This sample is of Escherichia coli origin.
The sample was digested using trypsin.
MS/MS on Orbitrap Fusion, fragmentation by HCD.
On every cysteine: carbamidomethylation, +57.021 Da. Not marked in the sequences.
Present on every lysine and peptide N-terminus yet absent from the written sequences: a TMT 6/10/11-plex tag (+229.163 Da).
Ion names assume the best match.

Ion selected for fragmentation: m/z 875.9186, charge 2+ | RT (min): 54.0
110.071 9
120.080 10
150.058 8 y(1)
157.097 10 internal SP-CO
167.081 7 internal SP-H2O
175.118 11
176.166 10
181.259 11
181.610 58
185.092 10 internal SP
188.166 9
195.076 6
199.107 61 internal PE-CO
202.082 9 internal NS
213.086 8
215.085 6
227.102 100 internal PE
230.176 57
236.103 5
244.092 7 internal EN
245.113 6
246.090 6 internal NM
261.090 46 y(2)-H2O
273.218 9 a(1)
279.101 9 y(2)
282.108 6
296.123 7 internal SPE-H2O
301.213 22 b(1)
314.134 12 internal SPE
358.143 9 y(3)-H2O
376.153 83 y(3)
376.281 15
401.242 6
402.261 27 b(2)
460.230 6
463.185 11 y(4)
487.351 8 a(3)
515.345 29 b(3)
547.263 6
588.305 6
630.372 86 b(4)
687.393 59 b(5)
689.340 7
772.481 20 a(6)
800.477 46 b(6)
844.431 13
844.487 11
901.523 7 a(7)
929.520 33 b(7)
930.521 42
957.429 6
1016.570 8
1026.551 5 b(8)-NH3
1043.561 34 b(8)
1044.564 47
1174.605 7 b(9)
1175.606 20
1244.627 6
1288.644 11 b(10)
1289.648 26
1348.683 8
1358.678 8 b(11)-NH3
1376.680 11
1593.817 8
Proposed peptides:
#1 ATIDGLENMNSPEM (confident)
Formula: C69[13C]4H120N17[15N]O27S2
Monoisotopic mass: 1749.8116 Da
Error: +6.3 ppm
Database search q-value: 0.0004
Protein match: Small ribosomal subunit protein uS5 (rpsE, P0A7W3)
Peptide ends: one end was not made by the enzyme
Order taken from the database: none